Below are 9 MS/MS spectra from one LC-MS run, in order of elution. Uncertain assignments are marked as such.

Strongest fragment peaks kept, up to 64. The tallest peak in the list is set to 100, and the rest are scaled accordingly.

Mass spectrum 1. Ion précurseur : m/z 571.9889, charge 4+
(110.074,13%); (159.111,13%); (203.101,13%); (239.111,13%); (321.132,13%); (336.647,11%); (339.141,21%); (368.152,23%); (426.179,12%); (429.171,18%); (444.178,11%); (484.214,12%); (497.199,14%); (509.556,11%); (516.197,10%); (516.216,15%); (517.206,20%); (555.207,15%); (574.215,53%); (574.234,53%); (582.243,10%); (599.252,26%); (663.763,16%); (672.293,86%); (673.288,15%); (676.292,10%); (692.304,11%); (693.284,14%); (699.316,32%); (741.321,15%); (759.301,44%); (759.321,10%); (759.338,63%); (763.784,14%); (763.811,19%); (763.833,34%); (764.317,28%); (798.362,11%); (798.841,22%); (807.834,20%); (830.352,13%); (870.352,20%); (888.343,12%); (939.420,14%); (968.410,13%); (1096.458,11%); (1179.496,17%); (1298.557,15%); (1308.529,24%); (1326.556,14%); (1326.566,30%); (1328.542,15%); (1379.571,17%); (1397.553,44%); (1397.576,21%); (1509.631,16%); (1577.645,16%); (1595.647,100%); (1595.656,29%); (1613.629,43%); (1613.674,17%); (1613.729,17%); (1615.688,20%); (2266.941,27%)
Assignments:
| m/z | ion |
|---|---|
| 429.171 | y3 +H[Carbamidomethyl]SE |
| 516.197 | y4 +S |
| 672.293 | y6 +VG |
| 336.647 | y6(2+) |
| 759.321 | y7 +S |
| 368.152 | b3 +TEH |
| 693.284 | b6 +THS |
| 830.352 | b7 +H |
| 484.214 | b8(2+) +H |
| 599.252 | b10(2+) +TE |
| 1326.556 | b11 +E |
| 663.763 | b11(2+) |
| 1397.576 | b12 +A |
| 763.811 | b13(2+) +E |
| 509.556 | b13(3+) |
| 1613.674 | b14 +S |
| 555.207 | y5-18 |
| 741.321 | y7-18 |
| 870.352 | y8-18 |
| 1179.496 | b10-18 |
| 1308.529 | b11-18 |
| 1379.571 | b12-18 |
| 1595.647 | b14-18 |
| 203.101 | a2 |
| 339.141 | int(GSH[Carbamidomethyl]) |
| 497.199 | int(HTEE) |
| 110.074 | imm. H |
| 764.317 | b13(2+) isotope |
Possible identities:
1. TEHTHSHHTEEAESVGSH[Carbamidomethyl]SE, probability 55%
2. TEHTHSHHTEEAESVGSHSE[Carbamidomethyl], probability 20%
The site of the modification is ambiguous.

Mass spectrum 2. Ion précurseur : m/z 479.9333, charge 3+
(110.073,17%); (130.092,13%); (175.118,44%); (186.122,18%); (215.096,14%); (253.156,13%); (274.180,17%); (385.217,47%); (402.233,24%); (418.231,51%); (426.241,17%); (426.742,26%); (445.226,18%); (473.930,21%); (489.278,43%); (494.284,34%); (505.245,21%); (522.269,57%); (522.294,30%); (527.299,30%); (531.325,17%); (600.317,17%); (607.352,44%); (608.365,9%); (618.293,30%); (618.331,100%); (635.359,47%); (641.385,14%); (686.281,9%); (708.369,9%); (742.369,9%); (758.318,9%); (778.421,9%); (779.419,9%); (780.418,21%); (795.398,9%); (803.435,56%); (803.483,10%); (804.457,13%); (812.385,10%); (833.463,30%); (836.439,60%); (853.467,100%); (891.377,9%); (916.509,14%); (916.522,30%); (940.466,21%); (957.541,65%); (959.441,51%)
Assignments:
| m/z | ion |
|---|---|
| 175.118 | y1 +R |
| 489.278 | y4 +NTV |
| 618.331 | y5 +E |
| 803.435 | y6 +K[Carbamidomethyl] |
| 916.522 | y7 +L |
| 527.299 | y8(2+) +H |
| 385.217 | b3 +LRD |
| 522.269 | b4 +H |
| 635.359 | b5 +L |
| 600.317 | y5-18 |
| 505.245 | b4-17 |
| 402.233 | b6-17(2+) |
| 494.284 | a4 |
| 473.930 | precursor-18(3+) |
| 110.073 | imm. H |
Possible identities:
1. LRDHLK[Carbamidomethyl]ENTVR, probability 60%
2. LRDHLKE[Carbamidomethyl]NTVR, probability 15%
The site of the modification is ambiguous.

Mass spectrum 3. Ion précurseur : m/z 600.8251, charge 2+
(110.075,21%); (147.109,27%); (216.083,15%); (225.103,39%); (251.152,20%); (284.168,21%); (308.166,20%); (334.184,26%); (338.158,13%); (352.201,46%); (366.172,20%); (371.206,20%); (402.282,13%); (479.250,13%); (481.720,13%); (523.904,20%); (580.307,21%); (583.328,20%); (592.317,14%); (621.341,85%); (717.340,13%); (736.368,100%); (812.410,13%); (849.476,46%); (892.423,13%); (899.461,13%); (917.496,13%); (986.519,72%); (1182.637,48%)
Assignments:
| m/z | ion |
|---|---|
| 284.168 | y2 +HK |
| 371.206 | y3 +S |
| 621.341 | y5 +HI |
| 736.368 | y6 +N[Deamidated] |
| 986.519 | y8 +HI |
| 352.201 | b3 +LTH |
| 580.307 | b5 +IN[Deamidated] |
| 917.496 | b8 +HIS |
| 334.184 | b3-18 |
| 899.461 | b8-18 |
| 592.317 | precursor-17(2+) |
| 251.152 | int(HI) |
Possible identities:
1. LTHIN[Deamidated]HISHK, probability 99%
Mods: deamidation on N5
Calculated mass: 1199.6411 Da
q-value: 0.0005
Order not fixed by the main ion series: L1-T2, H6-I7, H9-K10

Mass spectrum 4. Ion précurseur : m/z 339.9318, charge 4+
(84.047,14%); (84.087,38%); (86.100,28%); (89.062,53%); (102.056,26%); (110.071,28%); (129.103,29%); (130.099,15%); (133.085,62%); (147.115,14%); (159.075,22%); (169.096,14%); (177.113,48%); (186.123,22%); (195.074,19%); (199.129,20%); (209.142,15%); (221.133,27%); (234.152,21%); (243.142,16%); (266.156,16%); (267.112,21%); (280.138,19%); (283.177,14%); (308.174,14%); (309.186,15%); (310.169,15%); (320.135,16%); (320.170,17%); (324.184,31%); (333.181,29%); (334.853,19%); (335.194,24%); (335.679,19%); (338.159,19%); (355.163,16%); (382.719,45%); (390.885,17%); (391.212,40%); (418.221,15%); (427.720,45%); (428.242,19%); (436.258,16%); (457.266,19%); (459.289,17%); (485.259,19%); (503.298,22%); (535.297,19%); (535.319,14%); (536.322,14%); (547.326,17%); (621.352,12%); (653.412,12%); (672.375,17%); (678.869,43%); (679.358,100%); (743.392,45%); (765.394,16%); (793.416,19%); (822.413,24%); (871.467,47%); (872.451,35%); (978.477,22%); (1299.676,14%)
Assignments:
| m/z | ion |
|---|---|
| 147.115 | y1 +K |
| 335.194 | y3 +TS |
| 535.319 | y5 +VT |
| 672.375 | y6 +H |
| 743.392 | y7 +A |
| 872.451 | y8 +E |
| 243.142 | b4(2+) |
| 822.413 | b7 +EAH |
| 129.103 | y1-18 |
| 418.221 | y4-18 |
| 427.720 | y8-18(2+) |
| 355.163 | b3-17 |
| 335.679 | precursor-17(4+) |
| 678.869 | precursor(2+) |
| 86.100 | imm. L/I |
| 102.056 | imm. E |
| 110.071 | imm. H |
Possible identities:
1. [Carbamidomethyl]-GEKLEAHVTTSK, probability 55%
2. GEK[Carbamidomethyl]LEAHVTTSK, probability 10%
3. GE[Carbamidomethyl]KLEAHVTTSK, probability 5%
The site of the modification is ambiguous.

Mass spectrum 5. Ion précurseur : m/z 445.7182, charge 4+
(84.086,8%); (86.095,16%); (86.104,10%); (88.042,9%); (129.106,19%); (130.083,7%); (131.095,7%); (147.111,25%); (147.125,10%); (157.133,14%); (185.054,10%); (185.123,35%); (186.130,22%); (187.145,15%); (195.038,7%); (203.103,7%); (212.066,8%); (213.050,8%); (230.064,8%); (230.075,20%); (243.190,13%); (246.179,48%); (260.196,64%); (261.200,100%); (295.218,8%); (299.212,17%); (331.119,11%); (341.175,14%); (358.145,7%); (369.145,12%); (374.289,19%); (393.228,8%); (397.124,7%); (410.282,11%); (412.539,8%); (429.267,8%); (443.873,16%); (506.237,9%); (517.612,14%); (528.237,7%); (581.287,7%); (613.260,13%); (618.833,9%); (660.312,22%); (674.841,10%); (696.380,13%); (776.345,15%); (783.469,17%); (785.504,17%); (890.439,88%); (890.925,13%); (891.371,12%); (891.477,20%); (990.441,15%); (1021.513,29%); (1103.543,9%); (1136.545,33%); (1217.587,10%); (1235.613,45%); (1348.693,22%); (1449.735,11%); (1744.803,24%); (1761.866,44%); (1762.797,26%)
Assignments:
| m/z | ion |
|---|---|
| 147.111 | y1 +K |
| 246.179 | y2 +V |
| 1021.513 | y9 |
| 341.175 | y9(3+) |
| 1136.545 | y10 +D |
| 1235.613 | y11 +V |
| 412.539 | y11(3+) |
| 1348.693 | y12 +I |
| 674.841 | y12(2+) |
| 1449.735 | y13 +T |
| 230.075 | b2 +DN |
| 331.119 | b3 +T |
| 130.083 | y1-17 |
| 1217.587 | y11-18 |
| 212.066 | b2-18 |
| 213.050 | b2-17 |
| 528.237 | b5-17 |
| 86.095 | imm. L/I |
Possible identities:
1. DNTTIVDGKGH[Carbamidomethyl]SHDVK, probability 30%
2. DNTTIVDGKGHSH[Carbamidomethyl]DVK, probability 30%
3. DNTTIVDGK[Carbamidomethyl]GHSHDVK, probability 10%
4. DNTTIVDGKGHSHD[Carbamidomethyl]VK, probability 5%
The site of the modification is ambiguous.

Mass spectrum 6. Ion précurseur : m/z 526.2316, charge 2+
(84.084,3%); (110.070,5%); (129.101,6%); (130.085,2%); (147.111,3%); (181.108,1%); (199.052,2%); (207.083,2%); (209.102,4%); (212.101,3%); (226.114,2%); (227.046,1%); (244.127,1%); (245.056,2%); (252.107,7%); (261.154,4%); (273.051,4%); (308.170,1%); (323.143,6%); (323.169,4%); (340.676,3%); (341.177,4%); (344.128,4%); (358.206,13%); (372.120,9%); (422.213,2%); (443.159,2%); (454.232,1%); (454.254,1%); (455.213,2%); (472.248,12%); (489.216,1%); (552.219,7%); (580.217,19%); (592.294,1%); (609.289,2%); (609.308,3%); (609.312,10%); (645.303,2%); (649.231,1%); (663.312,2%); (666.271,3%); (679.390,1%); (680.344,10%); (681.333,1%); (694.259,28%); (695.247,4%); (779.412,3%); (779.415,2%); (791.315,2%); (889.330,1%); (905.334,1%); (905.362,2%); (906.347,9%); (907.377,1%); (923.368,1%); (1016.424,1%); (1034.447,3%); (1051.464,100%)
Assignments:
| m/z | ion |
|---|---|
| 147.111 | y1 +K |
| 261.154 | y2 +N |
| 358.206 | y3 +P |
| 472.248 | y4 +N |
| 609.312 | y5 +H |
| 680.344 | y6 +A |
| 340.676 | y6(2+) |
| 779.415 | y7 +V |
| 273.051 | b2 +C[Pyro-carbamidomethyl]E |
| 372.120 | b3 +V |
| 443.159 | b4 +A |
| 580.217 | b5 +H |
| 694.259 | b6 +N |
| 791.315 | b7 +P |
| 905.362 | b8 +N |
| 129.101 | y1-18 |
| 130.085 | y1-17 |
| 244.127 | y2-17 |
| 341.177 | y3-17 |
| 592.294 | y5-17 |
| 663.312 | y6-17 |
| 245.056 | a2 |
| 344.128 | a3 |
| 552.219 | a5 |
| 1051.464 | precursor |
| 181.108 | int(AH-28) |
| 209.102 | int(AH) |
| 212.101 | int(NP) |
| 252.107 | int(HN) |
| 308.170 | int(VAH) |
| 323.143 | int(AHN) |
| 422.213 | int(VAHN) |
| 110.070 | imm. H |
Possible identities:
1. C[Pyro-carbamidomethyl]EVAHNPNK, probability 75%

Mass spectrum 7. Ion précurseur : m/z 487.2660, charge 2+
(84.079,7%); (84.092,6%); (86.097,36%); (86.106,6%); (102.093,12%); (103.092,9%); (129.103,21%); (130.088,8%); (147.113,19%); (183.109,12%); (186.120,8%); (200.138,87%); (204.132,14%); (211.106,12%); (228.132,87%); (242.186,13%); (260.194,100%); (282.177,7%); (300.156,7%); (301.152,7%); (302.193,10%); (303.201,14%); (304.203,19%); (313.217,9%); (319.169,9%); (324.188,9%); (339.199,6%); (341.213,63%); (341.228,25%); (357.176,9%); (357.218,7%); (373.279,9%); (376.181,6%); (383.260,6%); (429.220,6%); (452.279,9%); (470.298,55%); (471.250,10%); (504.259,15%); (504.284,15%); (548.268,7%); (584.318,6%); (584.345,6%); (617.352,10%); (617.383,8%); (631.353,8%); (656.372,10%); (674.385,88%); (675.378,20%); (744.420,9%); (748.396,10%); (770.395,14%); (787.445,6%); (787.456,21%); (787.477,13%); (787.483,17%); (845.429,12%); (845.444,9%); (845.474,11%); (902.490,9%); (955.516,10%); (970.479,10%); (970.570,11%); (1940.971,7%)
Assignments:
| m/z | ion |
|---|---|
| 147.113 | y1 +K |
| 204.132 | y2 +G |
| 376.181 | y3 +D[Carbamidomethyl] |
| 504.284 | y4 +K |
| 617.352 | y5 +I |
| 674.385 | y6 +G |
| 787.477 | y7 +I |
| 902.490 | y8 +D |
| 300.156 | b3 +ADI |
| 357.176 | b4 +G |
| 770.395 | b7 +IKD[Carbamidomethyl] |
| 129.103 | y1-18 |
| 130.088 | y1-17 |
| 656.372 | y6-18 |
| 84.079 | imm. K-17 |
| 86.097 | imm. L/I |
Possible identities:
1. ADIGIKD[Carbamidomethyl]GK, probability 60%
2. ADIGIK[Carbamidomethyl]DGK, probability 15%
The site of the modification is ambiguous.

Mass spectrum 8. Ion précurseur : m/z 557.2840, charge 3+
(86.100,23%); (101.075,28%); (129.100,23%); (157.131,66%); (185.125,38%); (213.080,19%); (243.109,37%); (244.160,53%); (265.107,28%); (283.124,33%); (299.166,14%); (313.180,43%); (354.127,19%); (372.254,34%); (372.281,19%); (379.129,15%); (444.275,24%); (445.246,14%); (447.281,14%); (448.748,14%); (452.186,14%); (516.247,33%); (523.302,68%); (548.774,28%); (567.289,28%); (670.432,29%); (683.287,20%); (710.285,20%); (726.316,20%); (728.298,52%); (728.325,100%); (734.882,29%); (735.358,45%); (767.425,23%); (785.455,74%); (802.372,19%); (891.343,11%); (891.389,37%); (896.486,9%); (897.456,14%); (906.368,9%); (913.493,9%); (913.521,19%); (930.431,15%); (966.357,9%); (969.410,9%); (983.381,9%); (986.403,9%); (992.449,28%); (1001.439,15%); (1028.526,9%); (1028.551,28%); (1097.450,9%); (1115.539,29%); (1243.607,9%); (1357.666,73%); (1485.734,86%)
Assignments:
| m/z | ion |
|---|---|
| 372.254 | y3 +KPK |
| 670.432 | y6 +NAI |
| 785.455 | y7 +N[Deamidated] |
| 913.521 | y8 +Q |
| 1028.526 | y9 +D |
| 1243.607 | y11 +QS |
| 1357.666 | y12 +N |
| 1485.734 | y13 +Q |
| 185.125 | b2 +AL |
| 129.100 | y1-18 |
| 896.486 | y8-17 |
| 448.748 | y8-17(2+) |
| 1097.450 | b10-17 |
| 157.131 | a2 |
Possible identities:
1. ALQNQSDQN[Deamidated]NAIKPK, probability 85%
2. ALQNQSDQNN[Deamidated]AIKPK, probability 10%
The site of the modification is ambiguous.
Mods: deamidation on N9
Calculated mass: 1668.8431 Da
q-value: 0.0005
Order not fixed by the main ion series: A1-L2, Q5-S6, N10-I12, K13-K15

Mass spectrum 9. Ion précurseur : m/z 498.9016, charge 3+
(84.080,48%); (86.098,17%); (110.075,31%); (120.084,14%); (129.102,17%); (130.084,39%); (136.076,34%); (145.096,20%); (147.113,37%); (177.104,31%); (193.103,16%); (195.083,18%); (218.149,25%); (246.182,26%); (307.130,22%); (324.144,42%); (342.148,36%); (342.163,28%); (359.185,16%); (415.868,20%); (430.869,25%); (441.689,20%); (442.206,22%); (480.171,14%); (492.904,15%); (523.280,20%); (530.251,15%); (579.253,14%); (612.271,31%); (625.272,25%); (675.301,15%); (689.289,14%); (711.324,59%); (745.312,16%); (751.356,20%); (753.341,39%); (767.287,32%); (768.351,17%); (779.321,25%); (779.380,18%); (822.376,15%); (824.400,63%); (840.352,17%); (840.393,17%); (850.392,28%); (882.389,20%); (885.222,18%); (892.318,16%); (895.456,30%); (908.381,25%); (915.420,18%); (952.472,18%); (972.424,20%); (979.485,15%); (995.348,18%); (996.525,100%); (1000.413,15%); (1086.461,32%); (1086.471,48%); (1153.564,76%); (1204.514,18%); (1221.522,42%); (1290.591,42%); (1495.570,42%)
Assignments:
| m/z | ion |
|---|---|
| 147.113 | y1 +K |
| 246.182 | y2 +V |
| 523.280 | y4 +NY |
| 753.341 | y6 +DD |
| 1153.564 | y10 |
| 1290.591 | y11 +H |
| 342.163 | b3 +GFH |
| 972.424 | b9 |
| 1086.461 | b10 +N |
| 625.272 | b11(2+) +Y |
| 129.102 | y1-18 |
| 130.084 | y1-17 |
| 822.376 | y7-18 |
| 324.144 | b3-18 |
| 840.352 | b8-17 |
| 177.104 | a2 |
| 492.904 | precursor-18(3+) |
| 84.080 | imm. K-17 |
| 120.084 | imm. F |
| 136.076 | imm. Y |
Possible identities:
1. GFHGAK[Carbamidomethyl]SDDNYVK, probability 50%
2. [Carbamidomethyl]-GFHGAKSDDNYVK, probability 10%
3. GFH[Carbamidomethyl]GAKSDDNYVK, probability 5%
The site of the modification is ambiguous.

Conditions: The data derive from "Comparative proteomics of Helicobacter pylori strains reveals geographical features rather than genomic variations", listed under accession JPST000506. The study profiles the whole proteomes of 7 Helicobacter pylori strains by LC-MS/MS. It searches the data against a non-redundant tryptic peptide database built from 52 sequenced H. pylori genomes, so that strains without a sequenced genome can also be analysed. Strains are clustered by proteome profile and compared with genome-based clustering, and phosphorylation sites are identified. Digested with trypsin.